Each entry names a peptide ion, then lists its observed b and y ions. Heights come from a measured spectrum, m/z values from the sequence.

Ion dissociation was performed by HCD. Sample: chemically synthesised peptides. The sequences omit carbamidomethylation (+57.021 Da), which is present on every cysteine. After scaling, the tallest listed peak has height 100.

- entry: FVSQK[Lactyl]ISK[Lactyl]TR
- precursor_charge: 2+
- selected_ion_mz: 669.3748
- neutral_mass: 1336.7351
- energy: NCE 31
#1 175.119 17 <y1>
#2 247.144 57 <b2>
#3 276.167 20 <y2>
#4 334.176 8 <b3>
#5 338.703 1 <y5^2>
#6 438.761 9 <y6^2>
#7 462.235 4 <b4>
#8 476.283 18 <y3>
#9 502.790 7 <y7^2>
#10 546.306 12 <y8^2>
#11 563.315 100 <y4>
#12 595.841 1 <y9^2>
#13 662.351 8 <b5>
#14 676.399 82 <y5>
#15 775.435 1 <b6>
#16 876.515 57 <y6>
#17 1004.573 19 <y7>
#18 1062.583 1 <b8>
#19 1091.605 95 <y8>
#20 1190.674 4 <y9>
$$$$

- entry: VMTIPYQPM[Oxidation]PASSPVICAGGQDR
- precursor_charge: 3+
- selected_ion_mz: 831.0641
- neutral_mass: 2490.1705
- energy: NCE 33
#1 175.119 36 <y1>
#2 231.116 71 <b2>
#3 238.117 5 <y4^2>
#4 290.146 4 <y2>
#5 332.164 100 <b3>
#6 418.204 5 <y3>
#7 445.248 12 <b4>
#8 475.226 12 <y4>
#9 532.247 64 <y5>
#10 603.284 67 <y6>
#11 705.364 2 <b6>
#12 707.841 5 <y14^2>
#13 829.885 23 <y16^2>
#14 833.423 8 <b7>
#15 1077.511 8 <b9>
#16 1332.633 3 <b12>
$$$$

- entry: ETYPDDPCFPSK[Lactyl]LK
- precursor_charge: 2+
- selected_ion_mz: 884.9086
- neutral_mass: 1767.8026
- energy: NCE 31
#1 147.113 34 <y1>
#2 231.098 43 <b2>
#3 260.197 23 <y2>
#4 394.161 9 <b3>
#5 460.313 10 <y3>
#6 547.345 9 <y4>
#7 606.241 5 <b5>
#8 644.398 100 <y5>
#9 721.268 1 <b6>
#10 791.466 36 <y6>
$$$$

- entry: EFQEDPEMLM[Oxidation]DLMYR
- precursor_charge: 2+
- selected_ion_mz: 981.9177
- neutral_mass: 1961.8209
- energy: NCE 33
#1 175.119 100 <y1>
#2 277.118 5 <b2>
#3 338.182 15 <y2>
#4 405.177 10 <b3>
#5 469.223 13 <y3>
#6 582.307 34 <y4>
#7 657.798 7 <y10^2>
#8 697.334 16 <y5>
#9 844.369 15 <y6>
#10 957.453 12 <y7>
#11 1088.494 15 <y8>
#12 1217.536 6 <y9>
#13 1314.589 53 <y10>
#14 1429.616 12 <y11>
$$$$